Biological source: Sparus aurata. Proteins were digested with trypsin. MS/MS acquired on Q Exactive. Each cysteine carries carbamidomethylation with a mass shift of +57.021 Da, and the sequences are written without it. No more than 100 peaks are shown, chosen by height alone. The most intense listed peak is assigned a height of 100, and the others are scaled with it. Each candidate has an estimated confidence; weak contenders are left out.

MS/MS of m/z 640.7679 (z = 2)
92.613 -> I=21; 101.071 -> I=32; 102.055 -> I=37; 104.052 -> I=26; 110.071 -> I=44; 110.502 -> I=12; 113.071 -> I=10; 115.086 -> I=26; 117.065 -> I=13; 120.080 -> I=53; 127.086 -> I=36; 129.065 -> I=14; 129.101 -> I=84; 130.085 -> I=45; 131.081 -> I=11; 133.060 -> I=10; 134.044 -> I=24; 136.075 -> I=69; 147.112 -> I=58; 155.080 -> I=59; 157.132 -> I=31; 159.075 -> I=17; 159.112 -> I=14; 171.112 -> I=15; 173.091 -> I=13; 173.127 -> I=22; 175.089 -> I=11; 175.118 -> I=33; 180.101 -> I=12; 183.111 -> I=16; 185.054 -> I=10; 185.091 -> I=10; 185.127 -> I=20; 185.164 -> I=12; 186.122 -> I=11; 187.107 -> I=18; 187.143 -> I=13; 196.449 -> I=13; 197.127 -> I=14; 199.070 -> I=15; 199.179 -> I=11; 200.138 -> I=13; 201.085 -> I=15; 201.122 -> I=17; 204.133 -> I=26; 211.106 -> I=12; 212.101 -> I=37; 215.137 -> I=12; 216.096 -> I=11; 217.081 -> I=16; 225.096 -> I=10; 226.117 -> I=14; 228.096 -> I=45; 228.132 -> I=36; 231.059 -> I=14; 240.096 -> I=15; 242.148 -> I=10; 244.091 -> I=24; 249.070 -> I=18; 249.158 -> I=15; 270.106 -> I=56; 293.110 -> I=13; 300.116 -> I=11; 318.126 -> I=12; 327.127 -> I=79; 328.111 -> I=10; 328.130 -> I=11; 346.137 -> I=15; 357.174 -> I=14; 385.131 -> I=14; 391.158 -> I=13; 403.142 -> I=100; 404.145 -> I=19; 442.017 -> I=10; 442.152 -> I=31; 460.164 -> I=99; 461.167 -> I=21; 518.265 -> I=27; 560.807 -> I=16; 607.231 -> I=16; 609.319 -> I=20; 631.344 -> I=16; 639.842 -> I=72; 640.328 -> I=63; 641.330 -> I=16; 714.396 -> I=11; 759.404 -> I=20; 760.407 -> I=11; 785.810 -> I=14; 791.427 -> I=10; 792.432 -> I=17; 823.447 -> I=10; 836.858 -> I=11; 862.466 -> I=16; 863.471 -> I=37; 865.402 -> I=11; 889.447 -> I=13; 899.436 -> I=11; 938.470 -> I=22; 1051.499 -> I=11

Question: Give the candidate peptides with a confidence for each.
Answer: INETDTFGPGDD
Assignment confidence: near certain

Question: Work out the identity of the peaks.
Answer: immonium E at 102.055, immonium F at 120.080, y1 at 134.044, a2 at 200.138, b2-NH3 at 211.106, b2 at 228.132, y2-H2O at 231.059, y2 at 249.070, b3 at 357.174, y4-H2O at 385.131, y4 at 403.142, y4 isotope at 404.145, y5-H2O at 442.152, y5 at 460.164, y5 isotope at 461.167, y6 at 607.231